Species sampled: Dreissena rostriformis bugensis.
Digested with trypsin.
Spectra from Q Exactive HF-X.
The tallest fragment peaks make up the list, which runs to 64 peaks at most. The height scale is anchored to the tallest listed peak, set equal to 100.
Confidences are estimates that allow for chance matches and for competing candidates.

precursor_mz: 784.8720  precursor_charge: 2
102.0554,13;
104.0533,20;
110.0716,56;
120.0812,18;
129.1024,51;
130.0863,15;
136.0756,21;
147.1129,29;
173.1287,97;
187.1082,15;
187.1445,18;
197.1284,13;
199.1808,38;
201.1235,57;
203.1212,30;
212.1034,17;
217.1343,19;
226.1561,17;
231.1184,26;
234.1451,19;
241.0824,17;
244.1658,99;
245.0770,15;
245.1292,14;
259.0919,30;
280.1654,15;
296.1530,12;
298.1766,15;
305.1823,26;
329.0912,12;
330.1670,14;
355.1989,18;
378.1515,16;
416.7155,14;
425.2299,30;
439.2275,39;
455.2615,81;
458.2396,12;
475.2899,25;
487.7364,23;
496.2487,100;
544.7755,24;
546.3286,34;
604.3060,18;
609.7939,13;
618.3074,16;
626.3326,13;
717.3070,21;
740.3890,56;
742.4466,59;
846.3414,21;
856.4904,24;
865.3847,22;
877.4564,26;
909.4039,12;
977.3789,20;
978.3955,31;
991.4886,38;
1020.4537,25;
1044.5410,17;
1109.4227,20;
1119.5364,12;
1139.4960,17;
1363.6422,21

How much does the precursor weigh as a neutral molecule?
Multiplying (m/z − 1.00728) by 2 gives a neutral mass of 1567.729 Da.

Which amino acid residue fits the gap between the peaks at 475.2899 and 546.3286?
Peak-to-peak difference 71.0387; matches alanine (A), residue mass 71.0371.

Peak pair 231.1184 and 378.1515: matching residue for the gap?
Gap 147.0331: methionine (M) with oxidation, residue mass 147.0354.

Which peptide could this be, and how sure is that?
MVM[+15.9949]M[+15.9949]GMNPVAGLASK (confidence 90%)

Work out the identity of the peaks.
| m/z | ion |
|---|---|
| 104.0533 | imm M |
| 129.1024 | y1-H2O |
| 130.0863 | y1-NH3 |
| 147.1129 | y1 |
| 203.1212 | a2 |
| 231.1184 | b2 |
| 234.1451 | y2 |
| 305.1823 | y3 |
| 378.1515 | b3 |
| 475.2899 | y5 |
| 546.3286 | y6 |
| 742.4466 | y8 |
| 856.4904 | y9 |

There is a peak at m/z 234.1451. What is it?
The signal at m/z 234.1451 corresponds to y2, namely the last 2 residues (SK), charge 1+.

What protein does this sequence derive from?
Cytochrome c oxidase subunit 4 (DPMN_175870, A0A9D4E7E2, Dreissena polymorpha), residues 182 to 196.